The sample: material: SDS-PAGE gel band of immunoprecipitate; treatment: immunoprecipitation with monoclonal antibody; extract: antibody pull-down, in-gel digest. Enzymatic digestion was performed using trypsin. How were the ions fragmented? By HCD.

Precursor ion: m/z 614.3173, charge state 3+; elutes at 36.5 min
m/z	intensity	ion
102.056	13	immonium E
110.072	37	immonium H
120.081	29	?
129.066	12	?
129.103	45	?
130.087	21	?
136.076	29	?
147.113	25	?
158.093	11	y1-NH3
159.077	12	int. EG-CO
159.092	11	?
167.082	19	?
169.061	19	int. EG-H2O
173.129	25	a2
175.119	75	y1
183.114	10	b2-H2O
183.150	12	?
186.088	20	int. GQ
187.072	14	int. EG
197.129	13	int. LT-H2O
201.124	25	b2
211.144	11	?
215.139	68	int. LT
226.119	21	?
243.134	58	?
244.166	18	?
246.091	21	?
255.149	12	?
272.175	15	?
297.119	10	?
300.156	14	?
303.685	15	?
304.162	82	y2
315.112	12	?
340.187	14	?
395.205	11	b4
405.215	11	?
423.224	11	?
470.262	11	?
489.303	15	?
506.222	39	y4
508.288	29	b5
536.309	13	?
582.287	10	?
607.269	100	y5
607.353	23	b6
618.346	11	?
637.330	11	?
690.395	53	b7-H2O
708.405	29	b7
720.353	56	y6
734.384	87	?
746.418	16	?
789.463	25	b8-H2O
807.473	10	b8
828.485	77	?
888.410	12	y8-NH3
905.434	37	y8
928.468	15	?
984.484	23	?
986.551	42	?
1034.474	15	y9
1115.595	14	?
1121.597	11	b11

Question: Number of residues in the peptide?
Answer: A total of 17 residues.

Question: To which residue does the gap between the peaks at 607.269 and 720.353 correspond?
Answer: The step is 113.084; leucine or isoleucine (L/I) has residue mass 113.084 and matches it.

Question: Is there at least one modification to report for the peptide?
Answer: Nope.

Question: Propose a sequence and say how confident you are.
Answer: VTHGLVTVEGQLTSDER
Confidence: 99%
Other possibilities: none close

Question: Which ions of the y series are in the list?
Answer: y1, y2, y4, y5, y6, y8 and y9.

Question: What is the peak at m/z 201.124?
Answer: The ion observed at m/z 201.124 is b2. It represents the first 2 residues (VT), charge 1+.